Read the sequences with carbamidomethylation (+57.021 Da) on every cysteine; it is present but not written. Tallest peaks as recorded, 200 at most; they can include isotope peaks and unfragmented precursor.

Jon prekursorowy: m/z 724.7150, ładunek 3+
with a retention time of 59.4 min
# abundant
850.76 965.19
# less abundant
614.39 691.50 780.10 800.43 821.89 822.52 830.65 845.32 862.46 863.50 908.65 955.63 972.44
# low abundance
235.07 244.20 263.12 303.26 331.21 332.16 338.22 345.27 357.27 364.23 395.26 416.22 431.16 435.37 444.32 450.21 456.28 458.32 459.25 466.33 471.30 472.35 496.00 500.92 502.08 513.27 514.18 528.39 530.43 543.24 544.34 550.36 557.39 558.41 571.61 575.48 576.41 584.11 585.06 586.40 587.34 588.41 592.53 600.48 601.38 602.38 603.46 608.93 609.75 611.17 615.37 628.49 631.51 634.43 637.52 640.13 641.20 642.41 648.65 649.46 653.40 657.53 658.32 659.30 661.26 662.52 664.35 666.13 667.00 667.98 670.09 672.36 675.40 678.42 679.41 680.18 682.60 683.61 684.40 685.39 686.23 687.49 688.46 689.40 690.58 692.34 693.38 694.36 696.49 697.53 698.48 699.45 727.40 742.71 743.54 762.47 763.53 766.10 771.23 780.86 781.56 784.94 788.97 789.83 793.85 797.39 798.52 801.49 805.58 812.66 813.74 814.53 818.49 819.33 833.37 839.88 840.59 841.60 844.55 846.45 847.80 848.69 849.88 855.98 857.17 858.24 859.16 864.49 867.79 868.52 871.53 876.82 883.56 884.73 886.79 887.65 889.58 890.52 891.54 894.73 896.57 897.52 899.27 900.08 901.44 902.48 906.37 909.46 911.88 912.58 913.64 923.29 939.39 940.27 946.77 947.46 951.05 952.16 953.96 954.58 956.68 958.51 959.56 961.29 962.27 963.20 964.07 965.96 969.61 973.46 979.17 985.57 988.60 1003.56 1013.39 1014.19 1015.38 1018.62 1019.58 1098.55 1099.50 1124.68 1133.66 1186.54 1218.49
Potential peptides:
  DFSASSTHSQGLNLITGVIPK | 99%
Monoisotopic mass: 2171.1222 Da; Backbone bonds with an ion: 10 of 20; Source protein: V-type proton ATPase subunit a (TCDM_08916, V5D763); Residues whose order the peaks leave open: D1-F2, S3-A4, S5-Q10, G11-L12, P20-K21
Identified fragments: 850.76 b17-NH3^2, 965.19 b19^2, 955.63 y19^2, 614.39 y6, 780.10 b15^2, 822.52 y8-H2O, 908.65 b18^2, 830.65 b16^2, 821.89 b16-NH3^2 or b16-H2O^2, 876.82 y17^2, 849.88 b17-H2O^2, 667.00 b13^2, 954.58 y9, 513.27 y5, 244.20 y2, 615.37 y6+i, 840.59 y8, 357.27 y3, 1218.49 b12, 456.28 y4, 514.18 y5+i, 1124.68 y11, 263.12 b2

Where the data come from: Biological source: Trypanosoma cruzi Dm28c. Affinity-purified proteins were run into 4–12% NuPAGE gel, silver-stained, excised and digested in-gel with trypsin; peptides were analysed by nano LC-MS/MS on C18 with an Orbitrap (data-dependent CID). Sample details: strain: Dm28c; genotype: wild type. For digestion, trypsin was used. Instrument used: LTQ Orbitrap XL ETD. Fragment masses are of low resolution, good to about 0.5 m/z.